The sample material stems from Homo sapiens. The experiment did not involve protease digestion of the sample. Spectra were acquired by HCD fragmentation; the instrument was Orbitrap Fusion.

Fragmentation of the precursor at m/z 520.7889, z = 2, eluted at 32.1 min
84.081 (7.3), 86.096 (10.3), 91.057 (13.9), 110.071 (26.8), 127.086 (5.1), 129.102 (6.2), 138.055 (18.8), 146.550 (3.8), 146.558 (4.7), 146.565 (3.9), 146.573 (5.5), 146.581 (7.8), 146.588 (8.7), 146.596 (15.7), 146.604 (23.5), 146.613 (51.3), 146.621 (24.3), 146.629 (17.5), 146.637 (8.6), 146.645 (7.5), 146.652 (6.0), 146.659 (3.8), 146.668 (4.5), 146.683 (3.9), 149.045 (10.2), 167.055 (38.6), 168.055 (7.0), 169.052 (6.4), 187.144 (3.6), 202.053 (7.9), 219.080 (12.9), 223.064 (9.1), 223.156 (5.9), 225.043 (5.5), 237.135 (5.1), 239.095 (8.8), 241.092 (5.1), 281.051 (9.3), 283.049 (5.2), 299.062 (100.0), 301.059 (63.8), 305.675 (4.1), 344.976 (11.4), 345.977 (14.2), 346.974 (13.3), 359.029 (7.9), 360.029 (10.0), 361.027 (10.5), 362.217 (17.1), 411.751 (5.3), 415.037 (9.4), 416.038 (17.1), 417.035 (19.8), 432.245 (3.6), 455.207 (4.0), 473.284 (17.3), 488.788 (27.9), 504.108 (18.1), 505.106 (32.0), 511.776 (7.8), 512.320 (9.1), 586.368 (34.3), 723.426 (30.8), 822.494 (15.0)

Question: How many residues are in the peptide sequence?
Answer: The peptide has 9 residues.

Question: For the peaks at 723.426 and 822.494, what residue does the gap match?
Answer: A residue mass of 99.068, that of valine (V), matches the observed gap of 99.068.

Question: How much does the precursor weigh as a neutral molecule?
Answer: That works out to 1039.563 Da: (m/z − 1.00728) × 2.

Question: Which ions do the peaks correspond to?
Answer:
  473.284 y4
  586.368 y5 +I
  723.426 y6 +H
  362.217 y6++
  822.494 y7 +V
  411.751 y7++
  219.080 b2 +AM[Oxidation]
  455.207 b4 +VH
  488.788 p-CH4SO++
  86.096 Imm-L/I
  110.071 Imm-H

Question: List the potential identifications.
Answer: AM[Oxidation]VHINRAL [secure]

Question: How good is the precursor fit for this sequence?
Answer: The calculated m/z comes out at 520.7871, for an error of +3.4 ppm.

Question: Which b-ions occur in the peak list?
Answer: b2 and b4.

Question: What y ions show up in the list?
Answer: y4, y5, y6 and y7.

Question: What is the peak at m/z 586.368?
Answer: The annotation at m/z 586.368 is y5, which stands for the last 5 residues (INRAL), charge 1+.